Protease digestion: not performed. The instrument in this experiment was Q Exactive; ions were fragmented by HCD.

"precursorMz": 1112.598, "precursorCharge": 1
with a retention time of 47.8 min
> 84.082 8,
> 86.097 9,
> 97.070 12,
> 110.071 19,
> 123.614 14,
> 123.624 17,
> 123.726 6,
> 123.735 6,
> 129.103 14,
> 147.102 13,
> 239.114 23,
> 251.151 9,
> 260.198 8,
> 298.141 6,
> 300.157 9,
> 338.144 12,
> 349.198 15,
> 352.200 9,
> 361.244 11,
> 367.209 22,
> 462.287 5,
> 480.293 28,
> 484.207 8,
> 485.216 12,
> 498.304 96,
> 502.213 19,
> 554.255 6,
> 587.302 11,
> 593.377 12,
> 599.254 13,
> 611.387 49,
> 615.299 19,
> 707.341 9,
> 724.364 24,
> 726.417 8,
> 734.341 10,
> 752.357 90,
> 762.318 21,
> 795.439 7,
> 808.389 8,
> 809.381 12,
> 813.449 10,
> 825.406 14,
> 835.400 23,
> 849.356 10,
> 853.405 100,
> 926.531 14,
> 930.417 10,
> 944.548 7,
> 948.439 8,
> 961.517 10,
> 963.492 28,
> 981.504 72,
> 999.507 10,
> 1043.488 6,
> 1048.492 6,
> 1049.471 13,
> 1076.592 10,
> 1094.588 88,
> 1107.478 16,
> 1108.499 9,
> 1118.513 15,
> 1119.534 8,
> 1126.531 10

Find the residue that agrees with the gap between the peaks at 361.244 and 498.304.
The difference is 137.060, which corresponds to histidine (H), residue mass 137.059.

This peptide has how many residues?
10 amino acid residues.

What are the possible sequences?
- GEISDIHTKL | almost certain

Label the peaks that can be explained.
y2+ at 260.20 | y3+ at 361.24 | y4+ at 498.30 | y5+ at 611.39 | y6+ at 726.42 | y7+ at 813.45 | y8+ at 926.53 | b3+ at 300.16 | b5+ at 502.21 | b6+ at 615.30 | b7+ at 752.36 | b8+ at 853.41 | b9+ at 981.50 | y4-H2O+ at 480.29 | y5-H2O+ at 593.38 | y7-H2O+ at 795.44 | b5-H2O+ at 484.21 | b7-H2O+ at 734.34 | b8-H2O+ at 835.40 | b9-H2O+ at 963.49 | a6+ at 587.30 | a7+ at 724.36 | a8+ at 825.41 | precursor-H2O+ at 1094.59 | internal-HT at 239.11 | internal-IH at 251.15 | internal-HTK-H2O at 349.20 | internal-IHT at 352.20 | internal-HTK at 367.21 | imm. K-NH3 at 84.08 | imm. L/I at 86.10 | imm. H at 110.07

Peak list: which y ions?
y2, y3, y4, y5, y6, y7 and y8.

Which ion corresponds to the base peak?
The ion observed at m/z 853.405 is b8+. It represents the first 8 residues (GEISDIHT), charge 1+.

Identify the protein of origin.
Serine/threonine-protein kinase TBK1 (TBK1, Q9UHD2), residues 496 to 505.